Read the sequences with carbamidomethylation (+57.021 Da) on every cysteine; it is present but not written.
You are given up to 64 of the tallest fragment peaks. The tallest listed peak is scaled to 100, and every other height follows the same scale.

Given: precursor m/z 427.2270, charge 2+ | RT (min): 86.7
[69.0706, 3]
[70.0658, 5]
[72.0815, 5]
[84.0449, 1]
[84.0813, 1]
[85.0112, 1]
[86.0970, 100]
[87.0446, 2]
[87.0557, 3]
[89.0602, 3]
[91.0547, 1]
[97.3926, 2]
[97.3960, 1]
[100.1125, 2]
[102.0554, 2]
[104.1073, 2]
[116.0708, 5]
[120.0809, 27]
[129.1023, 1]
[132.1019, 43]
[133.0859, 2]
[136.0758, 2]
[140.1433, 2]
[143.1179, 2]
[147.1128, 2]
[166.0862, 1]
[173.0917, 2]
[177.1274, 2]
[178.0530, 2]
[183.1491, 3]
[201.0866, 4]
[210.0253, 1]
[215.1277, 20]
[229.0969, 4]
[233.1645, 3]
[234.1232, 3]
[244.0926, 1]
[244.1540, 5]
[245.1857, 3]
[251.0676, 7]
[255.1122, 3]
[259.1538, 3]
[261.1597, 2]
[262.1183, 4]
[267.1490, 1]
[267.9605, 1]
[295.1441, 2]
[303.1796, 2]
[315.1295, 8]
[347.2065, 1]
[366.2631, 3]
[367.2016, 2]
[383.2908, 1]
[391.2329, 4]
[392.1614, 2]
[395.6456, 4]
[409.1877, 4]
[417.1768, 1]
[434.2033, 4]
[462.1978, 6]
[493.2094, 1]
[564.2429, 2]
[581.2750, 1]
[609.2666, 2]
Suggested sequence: AENFFIL
Confidence: moderate, 70%
Other contenders: AENFFLL (very weak, 20%)
The sequence fits with Ile and with Leu.
Measured neutral mass: 852.439 Da
Annotated peaks under the best match: 86.0970 [imm L/I]; 132.1019 [y(1)+]; 120.0809 [imm F]; 315.1295 [b(3)+]; 462.1978 [b(4)+]; 409.1877 [NFF internal]; 434.2033 [a(4)+]; 201.0866 [b(2)+]; 262.1183 [NF internal]; 233.1645 [FI-CO internal]; 234.1232 [NF-CO internal]; 245.1857 [y(2)+]; 87.0557 [imm N]; 102.0554 [imm E]; 173.0917 [a(2)+]; 609.2666 [b(5)+]; 295.1441 [FF internal]; 261.1597 [FI internal]; 84.0449 [imm E-H2O]; 244.0926 [EN internal]; 267.1490 [FF-CO internal]; 581.2750 [a(5)+]

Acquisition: Sample from Porites lobata. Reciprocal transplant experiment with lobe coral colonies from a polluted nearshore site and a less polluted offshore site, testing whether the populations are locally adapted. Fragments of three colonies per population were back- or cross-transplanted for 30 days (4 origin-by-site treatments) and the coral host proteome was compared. Experimental condition: material: coral fragment; extract: host S9 post-mitochondrial protein fraction, tryptic digest. Peptides were produced with trypsin as the protease. The measurements used Q Exactive as the mass spectrometer and HCD for fragmentation.